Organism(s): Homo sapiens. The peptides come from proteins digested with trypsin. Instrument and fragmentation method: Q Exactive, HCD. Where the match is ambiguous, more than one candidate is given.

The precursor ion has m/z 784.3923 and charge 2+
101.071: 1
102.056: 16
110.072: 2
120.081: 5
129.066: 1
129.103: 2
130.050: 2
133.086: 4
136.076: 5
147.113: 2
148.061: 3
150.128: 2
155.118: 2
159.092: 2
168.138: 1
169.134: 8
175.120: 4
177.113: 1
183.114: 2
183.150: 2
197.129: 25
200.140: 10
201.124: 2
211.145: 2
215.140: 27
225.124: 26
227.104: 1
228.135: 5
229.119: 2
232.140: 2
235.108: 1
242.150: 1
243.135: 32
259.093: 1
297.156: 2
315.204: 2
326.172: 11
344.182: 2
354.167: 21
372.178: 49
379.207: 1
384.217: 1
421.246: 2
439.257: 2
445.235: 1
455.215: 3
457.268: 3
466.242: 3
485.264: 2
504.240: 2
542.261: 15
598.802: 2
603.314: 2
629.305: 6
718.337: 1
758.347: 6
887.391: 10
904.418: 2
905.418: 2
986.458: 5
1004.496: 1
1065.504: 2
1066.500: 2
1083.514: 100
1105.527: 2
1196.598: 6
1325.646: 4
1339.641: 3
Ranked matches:
1. ELEIPVEEYSFGR 0.99
Elemental formula: C71H106N16O24; Monoisotopic mass: 1566.7566 Da; Precursor error: +8.6 ppm; Intensity explained: 86%; Bond coverage: 11 of 12; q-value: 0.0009; Measured neutral mass: 1566.770 Da
Ion assignments:
m/z 1083.514: y9
m/z 372.178: b3
m/z 243.135: b2
m/z 215.140: a2
m/z 225.124: b2-H2O
m/z 197.129: internal-PV
m/z 354.167: b3-H2O
m/z 102.056: a1
m/z 542.261: y9(2+)
m/z 326.172: internal-PVE
m/z 887.391: y7
m/z 169.134: internal-PV-CO
m/z 629.305: y5
m/z 1196.598: y10
m/z 758.347: y6
m/z 136.076: Imm-Y
m/z 986.458: y8
m/z 120.081: Imm-F
m/z 175.120: y1
m/z 1325.646: y11
m/z 466.242: y4
m/z 457.268: a4
m/z 455.215: internal-PVEE
m/z 1066.500: y9-H2O M+1
m/z 201.124: internal-VE-CO
m/z 598.802: y10(2+)
m/z 439.257: internal-EIPV
m/z 485.264: b4
m/z 344.182: a3
m/z 211.145: internal-IP
m/z 229.119: internal-VE
m/z 1065.504: y9-H2O
m/z 232.140: y2
m/z 183.150: internal-IP-CO
m/z 259.093: internal-EE
m/z 379.207: y3
m/z 235.108: internal-SF